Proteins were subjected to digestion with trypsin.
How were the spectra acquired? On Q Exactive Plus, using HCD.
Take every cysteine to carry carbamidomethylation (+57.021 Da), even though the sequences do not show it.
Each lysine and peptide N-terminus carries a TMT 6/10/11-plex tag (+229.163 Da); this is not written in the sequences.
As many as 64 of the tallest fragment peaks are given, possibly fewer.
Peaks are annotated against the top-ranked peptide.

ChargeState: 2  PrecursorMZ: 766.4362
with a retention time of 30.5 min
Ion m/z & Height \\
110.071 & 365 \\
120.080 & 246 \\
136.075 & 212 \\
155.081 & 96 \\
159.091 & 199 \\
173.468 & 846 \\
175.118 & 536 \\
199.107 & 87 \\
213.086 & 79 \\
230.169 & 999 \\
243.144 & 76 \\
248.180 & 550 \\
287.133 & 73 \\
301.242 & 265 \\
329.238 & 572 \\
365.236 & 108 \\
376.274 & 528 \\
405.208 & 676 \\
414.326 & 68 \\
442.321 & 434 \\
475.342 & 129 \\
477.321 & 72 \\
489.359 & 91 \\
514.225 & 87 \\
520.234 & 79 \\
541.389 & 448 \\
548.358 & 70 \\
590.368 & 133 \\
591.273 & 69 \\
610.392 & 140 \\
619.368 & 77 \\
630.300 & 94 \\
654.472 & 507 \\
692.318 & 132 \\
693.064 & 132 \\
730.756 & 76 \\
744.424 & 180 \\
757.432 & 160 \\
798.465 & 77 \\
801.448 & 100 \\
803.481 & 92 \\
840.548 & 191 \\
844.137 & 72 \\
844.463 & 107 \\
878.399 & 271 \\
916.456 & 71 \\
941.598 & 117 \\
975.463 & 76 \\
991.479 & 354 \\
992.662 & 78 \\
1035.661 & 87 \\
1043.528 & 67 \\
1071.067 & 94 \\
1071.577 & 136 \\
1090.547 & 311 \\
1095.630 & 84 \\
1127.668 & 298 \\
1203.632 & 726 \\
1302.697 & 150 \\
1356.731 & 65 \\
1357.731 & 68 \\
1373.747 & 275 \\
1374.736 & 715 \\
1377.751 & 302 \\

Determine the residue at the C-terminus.
R = arginine.

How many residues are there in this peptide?
It has 11 residues.

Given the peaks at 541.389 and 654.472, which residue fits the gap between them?
Subtraction gives 113.083, which matches the residue mass of leucine or isoleucine (L/I) (113.084).

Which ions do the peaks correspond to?
y1+ 175.118; y3+ 405.208; y4+ 520.234; y5+ 591.273; y6+ 692.318; y7+ 878.399; y8+ 991.479; y9+ 1090.547; y10+ 1203.632; b1+ 329.238; b2+ 442.321; b3+ 541.389; b4+ 654.472; b5+ 840.548; b6+ 941.598; b8+ 1127.668; y2-NH3+ 287.133; a1+ 301.242; a2+ 414.326; precursor-H2O++ 757.432; imm(W) 159.091; tag ion 230.169

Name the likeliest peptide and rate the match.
{"VIVLWTAN[Deamidated]TER": "99%"}

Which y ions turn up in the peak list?
y1, y3, y4, y5, y6, y7, y8, y9 and y10.